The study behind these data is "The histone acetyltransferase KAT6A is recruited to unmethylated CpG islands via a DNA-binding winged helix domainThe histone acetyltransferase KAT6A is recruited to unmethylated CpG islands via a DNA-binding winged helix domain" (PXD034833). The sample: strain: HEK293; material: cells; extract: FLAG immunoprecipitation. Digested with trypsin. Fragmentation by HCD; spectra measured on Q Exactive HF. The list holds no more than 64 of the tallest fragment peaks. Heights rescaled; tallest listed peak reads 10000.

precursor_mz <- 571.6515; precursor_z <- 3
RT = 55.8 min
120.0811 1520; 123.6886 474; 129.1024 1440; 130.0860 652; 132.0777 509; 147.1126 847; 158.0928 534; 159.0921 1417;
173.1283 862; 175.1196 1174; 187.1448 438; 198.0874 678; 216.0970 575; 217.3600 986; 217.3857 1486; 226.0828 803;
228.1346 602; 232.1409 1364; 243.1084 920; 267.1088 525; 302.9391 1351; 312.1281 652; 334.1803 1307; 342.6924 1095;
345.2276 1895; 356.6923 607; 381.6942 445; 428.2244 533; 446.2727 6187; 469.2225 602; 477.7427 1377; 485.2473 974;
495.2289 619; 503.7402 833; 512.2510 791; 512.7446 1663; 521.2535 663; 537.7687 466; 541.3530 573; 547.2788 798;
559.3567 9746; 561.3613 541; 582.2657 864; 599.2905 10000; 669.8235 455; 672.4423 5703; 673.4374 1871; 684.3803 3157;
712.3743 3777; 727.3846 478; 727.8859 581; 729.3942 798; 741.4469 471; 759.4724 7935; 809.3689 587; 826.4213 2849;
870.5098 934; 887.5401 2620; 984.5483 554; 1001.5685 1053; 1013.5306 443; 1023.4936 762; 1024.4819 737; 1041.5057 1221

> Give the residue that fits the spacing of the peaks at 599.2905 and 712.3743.
gap=113.0838; residue=leucine or isoleucine (L/I); residue mass=113.0841

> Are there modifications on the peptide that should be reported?
The answer is no.

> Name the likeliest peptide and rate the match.
- AREAGNINQSLLTLGR (very strong, 99%)

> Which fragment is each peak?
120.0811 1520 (n/a); 123.6886 474 (n/a); 129.1024 1440 (n/a); 130.0860 652 (n/a); 132.0777 509 (n/a); 147.1126 847 (n/a); 158.0928 534 (y1-NH3); 159.0921 1417 (n/a);
173.1283 862 (n/a); 175.1196 1174 (y1); 187.1448 438 (n/a); 198.0874 678 (int(QS-H2O)); 216.0970 575 (int(QS)); 217.3600 986 (n/a); 217.3857 1486 (n/a); 226.0828 803 (n/a);
228.1346 602 (int(NI)); 232.1409 1364 (y2); 243.1084 920 (int(NQ)); 267.1088 525 (n/a); 302.9391 1351 (n/a); 312.1281 652 (n/a); 334.1803 1307 (n/a); 342.6924 1095 (n/a);
345.2276 1895 (y3); 356.6923 607 (b7^2); 381.6942 445 (n/a); 428.2244 533 (b4); 446.2727 6187 (y4); 469.2225 602 (b9-NH3^2); 477.7427 1377 (b9^2); 485.2473 974 (b5);
495.2289 619 (n/a); 503.7402 833 (n/a); 512.2510 791 (b10-H2O^2); 512.7446 1663 (b10-NH3^2); 521.2535 663 (b10^2); 537.7687 466 (n/a); 541.3530 573 (y5-H2O); 547.2788 798 (n/a);
559.3567 9746 (y5); 561.3613 541 (n/a); 582.2657 864 (b6-NH3); 599.2905 10000 (b6); 669.8235 455 (n/a); 672.4423 5703 (y6); 673.4374 1871 (n/a); 684.3803 3157 (a7);
712.3743 3777 (b7); 727.3846 478 (n/a); 727.8859 581 (n/a); 729.3942 798 (n/a); 741.4469 471 (n/a); 759.4724 7935 (y7); 809.3689 587 (n/a); 826.4213 2849 (b8);
870.5098 934 (y8-NH3); 887.5401 2620 (y8); 984.5483 554 (y9-NH3); 1001.5685 1053 (y9); 1013.5306 443 (n/a); 1023.4936 762 (b10-H2O); 1024.4819 737 (b10-NH3); 1041.5057 1221 (b10)

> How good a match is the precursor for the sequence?
The deviation from the calculated m/z of 571.6516 is -0.2 ppm.

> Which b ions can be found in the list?
b4, b5, b6, b7, b8, b9 and b10.